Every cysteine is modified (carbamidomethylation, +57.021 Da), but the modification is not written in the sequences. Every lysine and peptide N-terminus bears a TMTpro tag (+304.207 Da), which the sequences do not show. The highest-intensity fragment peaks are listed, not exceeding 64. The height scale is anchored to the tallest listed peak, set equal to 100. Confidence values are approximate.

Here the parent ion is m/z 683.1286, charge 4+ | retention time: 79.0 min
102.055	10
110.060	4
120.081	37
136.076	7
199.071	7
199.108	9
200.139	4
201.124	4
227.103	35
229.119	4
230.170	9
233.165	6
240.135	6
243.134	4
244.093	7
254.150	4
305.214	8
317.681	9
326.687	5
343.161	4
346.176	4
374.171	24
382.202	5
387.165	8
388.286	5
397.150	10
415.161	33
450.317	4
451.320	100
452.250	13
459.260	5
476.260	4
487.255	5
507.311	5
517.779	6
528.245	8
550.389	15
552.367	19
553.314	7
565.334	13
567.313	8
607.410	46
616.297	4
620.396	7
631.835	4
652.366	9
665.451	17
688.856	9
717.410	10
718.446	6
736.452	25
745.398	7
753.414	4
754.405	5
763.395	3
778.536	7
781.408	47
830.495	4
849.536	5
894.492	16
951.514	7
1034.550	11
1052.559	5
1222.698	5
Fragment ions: 451.320 [y1+]; 550.389 [y2+]; 607.410 [y3+]; 736.452 [y4+]; 849.536 [y5+]; 1222.698 [y8+]; 452.250 [b1+]; 565.334 [b2+]; 652.366 [b3+]; 781.408 [b4+]; 894.492 [b5+]; 951.514 [b6+]; 1052.559 [b7+]; 718.446 [y4-H2O+]; 717.410 [b4-CH4SO+]; 763.395 [b4-H2O+]; 830.495 [b5-CH4SO+]; 1034.550 [b7-H2O+]; 753.414 [a4+]; 199.108 [PE-CO internal]; 201.124 [LS internal]; 227.103 [PE internal]; 229.119 [VE internal]; 243.134 [EI internal]; 244.093 [EN internal]; 343.161 [VEN internal]; 374.171 [PEF internal]; 487.255 [IPEF internal]; 616.297 [PEFIE internal]; 102.055 [Imm-E]; 120.081 [Imm-F]; 305.214 [cleaved tag]
Sequences that fit:
- M(ox)LSEIGTVENIPEFIEGVK	0.99
Modified residues: oxidation on M1; Formula: C110[13C]14H203N23[15N]4O38S; Mass error: -0.0 ppm; Share of listed intensity explained: 67%; Bonds covered: 13 of 18; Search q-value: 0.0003

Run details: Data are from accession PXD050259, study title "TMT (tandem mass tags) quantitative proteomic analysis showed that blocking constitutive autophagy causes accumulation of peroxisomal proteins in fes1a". Species sampled: Arabidopsis thaliana. Experimental condition: material: seedlings; medium: MS solid medium. Digestion protease: trypsin. Instrument used: Q Exactive HF. Fragmentation used: HCD.